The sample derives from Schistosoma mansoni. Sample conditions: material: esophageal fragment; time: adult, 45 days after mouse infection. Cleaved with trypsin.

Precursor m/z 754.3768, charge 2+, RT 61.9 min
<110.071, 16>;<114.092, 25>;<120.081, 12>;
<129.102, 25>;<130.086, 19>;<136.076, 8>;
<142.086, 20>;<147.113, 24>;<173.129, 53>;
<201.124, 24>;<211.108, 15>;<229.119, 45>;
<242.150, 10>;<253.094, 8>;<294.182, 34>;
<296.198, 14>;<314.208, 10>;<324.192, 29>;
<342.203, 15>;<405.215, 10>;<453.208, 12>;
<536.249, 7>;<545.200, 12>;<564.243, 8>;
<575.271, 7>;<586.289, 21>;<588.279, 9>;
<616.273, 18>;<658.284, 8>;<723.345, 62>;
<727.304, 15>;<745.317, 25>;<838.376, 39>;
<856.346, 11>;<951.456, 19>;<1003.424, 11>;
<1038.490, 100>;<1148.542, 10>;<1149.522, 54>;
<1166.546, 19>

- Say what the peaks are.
  110.071 [Imm-H], 114.092 [a1], 120.081 [Imm-F], 129.102 [y1-H2O], 130.086 [y1-NH3], 136.076 [Imm-Y], 142.086 [b1], 147.113 [y1], 201.124 [a2], 211.108 [b2-H2O], 229.119 [b2], 242.150 [int LQ], 253.094 [int DH], 294.182 [y2], 314.208 [a3], 324.192 [b3-H2O], 342.203 [b3], 405.215 [y3-H2O], 453.208 [int SIDH], 545.200 [int DHYE], 575.271 [y9-NH3++], 586.289 [y4], 723.345 [y5], 838.376 [y6], 951.456 [y7], 1038.490 [y8], 1148.542 [y9-H2O], 1149.522 [y9-NH3], 1166.546 [y9]

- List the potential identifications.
  [+42.0106]-VSLQSIDHYEFK
P(correct): 0.99
Could also be: n/a

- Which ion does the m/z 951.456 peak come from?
  The signal at m/z 951.456 is annotated y7: the last 7 residues (IDHYEFK), charge 1+.

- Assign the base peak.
  For m/z 1038.490, the assignment is y8: the last 8 residues (SIDHYEFK), charge 1+.